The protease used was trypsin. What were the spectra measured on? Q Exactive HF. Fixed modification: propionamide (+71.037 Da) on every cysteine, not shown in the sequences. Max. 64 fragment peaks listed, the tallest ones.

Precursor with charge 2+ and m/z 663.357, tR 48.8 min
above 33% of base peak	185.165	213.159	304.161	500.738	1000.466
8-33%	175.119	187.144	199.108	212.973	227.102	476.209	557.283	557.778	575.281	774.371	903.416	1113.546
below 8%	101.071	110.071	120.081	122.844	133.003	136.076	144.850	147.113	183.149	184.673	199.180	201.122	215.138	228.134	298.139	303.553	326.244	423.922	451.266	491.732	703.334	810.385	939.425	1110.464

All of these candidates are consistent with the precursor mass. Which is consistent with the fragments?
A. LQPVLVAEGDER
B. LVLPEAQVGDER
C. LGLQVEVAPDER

Answer: B
b and y ions that find a matching peak: 3 for A, 13 for B and 2 for C.

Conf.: 0.99
Ions assigned: 101.071 = immonium Q, 175.119 = y1, 185.165 = a2, 199.108 = internal-PE-CO, 213.159 = b2, 227.102 = internal-PE, 228.134 = internal-QV, 298.139 = internal-PEA, 304.161 = y2, 326.244 = b3, 476.209 = y4, 491.732 = y9-H2O²⁺, 500.738 = y9²⁺, 557.283 = y10²⁺, 575.281 = y5, 703.334 = y6, 774.371 = y7, 903.416 = y8, 1000.466 = y9, 1113.546 = y10